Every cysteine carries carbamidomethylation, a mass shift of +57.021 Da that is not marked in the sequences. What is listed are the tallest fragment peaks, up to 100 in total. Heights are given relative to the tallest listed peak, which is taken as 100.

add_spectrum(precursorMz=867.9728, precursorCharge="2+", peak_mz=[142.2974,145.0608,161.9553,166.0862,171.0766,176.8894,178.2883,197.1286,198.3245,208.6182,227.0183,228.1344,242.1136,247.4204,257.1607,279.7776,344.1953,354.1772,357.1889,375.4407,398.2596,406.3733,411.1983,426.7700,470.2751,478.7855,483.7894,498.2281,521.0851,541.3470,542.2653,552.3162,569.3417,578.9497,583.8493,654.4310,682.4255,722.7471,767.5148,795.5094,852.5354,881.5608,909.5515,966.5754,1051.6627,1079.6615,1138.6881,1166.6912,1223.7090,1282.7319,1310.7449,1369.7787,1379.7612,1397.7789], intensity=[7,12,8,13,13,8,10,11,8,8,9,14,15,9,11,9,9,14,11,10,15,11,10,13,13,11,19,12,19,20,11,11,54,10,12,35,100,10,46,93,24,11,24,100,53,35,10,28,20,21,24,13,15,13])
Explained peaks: 166.0862 = y1 +F; 357.1889 = b3 +RAE; 470.2751 = b4 +I; 569.3417 = b5 +V; 682.4255 = b6 +I; 795.5094 = b7 +I; 852.5354 = b8 +G; 909.5515 = b9 +G; 966.5754 = b10 +G; 483.7894 = b10(2+); 1079.6615 = b11 +L; 1166.6912 = b12 +S; 583.8493 = b12(2+); 1223.7090 = b13 +G; 1310.7449 = b14 +S; 1397.7789 = b15 +S; 552.3162 = b5-NH3; 1379.7612 = b15-H2O; 541.3470 = a5; 654.4310 = a6; 767.5148 = a7; 881.5608 = a9; 1051.6627 = a11; 1369.7787 = a15; 145.0608 = int SG; 228.1344 = int IGG
Assignment: RAEIVIIGGGLSGSSTAF
Certainty: firm, 99%
Also possible: none
PTMs: none; Elemental formula: C76H127N21O25; Matched intensity: 72%; Bond coverage: 14 of 17; Organism: Caenorhabditis elegans; Measured neutral mass: 1733.931 Da; Residues the ladder does not order: R1-E3, T16-A17

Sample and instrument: The sample material stems from Caenorhabditis elegans. Sample conditions: strain: syp-4::ha(ie29); gfp::cosa-1(meIs8); genotype: HA-tagged SYP-4, GFP-tagged COSA-1; material: meiotic nuclei from germline; time: young adult (48 hours after L1); medium: peptone-enriched nematode growth medium with E. coli OP50; treatment: bait: anti-HA antibody (SYP-4::HA); extract: anti-HA immunoprecipitation, in-gel digestion. The protein sample was treated with chymotrypsin for digestion.